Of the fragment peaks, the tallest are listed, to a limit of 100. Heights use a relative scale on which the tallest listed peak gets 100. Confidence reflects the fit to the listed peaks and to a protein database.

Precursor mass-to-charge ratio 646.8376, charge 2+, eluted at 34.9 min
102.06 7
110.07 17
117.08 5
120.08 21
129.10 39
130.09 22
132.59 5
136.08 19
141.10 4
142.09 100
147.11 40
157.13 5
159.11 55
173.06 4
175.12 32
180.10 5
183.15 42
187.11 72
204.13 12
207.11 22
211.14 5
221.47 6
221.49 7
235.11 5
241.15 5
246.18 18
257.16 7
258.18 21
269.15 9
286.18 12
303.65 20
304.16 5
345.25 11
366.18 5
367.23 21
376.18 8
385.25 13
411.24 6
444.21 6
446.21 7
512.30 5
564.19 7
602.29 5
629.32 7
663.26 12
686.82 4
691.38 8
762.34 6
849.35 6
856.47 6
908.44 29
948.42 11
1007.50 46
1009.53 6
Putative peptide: K(cm)VVGC(cam)SC(cam)VVVK
Confidence: 0.75
Marked peaks:
- a1, 159.11
- y9, 1007.50
- y1, 147.11
- y1-18, 129.10
- y8, 908.44
- y1-17, 130.09
- b3-18, 367.23
- a2, 258.18
- y2, 246.18
- b3, 385.25
- b2, 286.18
- y3, 345.25
- b8, 948.42
- b2-17, 269.15
- y6, 691.38
- y8-17^2, 446.21
- b7, 849.35
- b5, 602.29

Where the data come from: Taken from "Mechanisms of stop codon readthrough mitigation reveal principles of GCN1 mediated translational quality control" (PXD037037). Species listed for the study: Caenorhabditis elegans and Homo sapiens. Peptides were produced with trypsin as the protease. Fragment spectra were generated by HCD and measured on Q Exactive HF.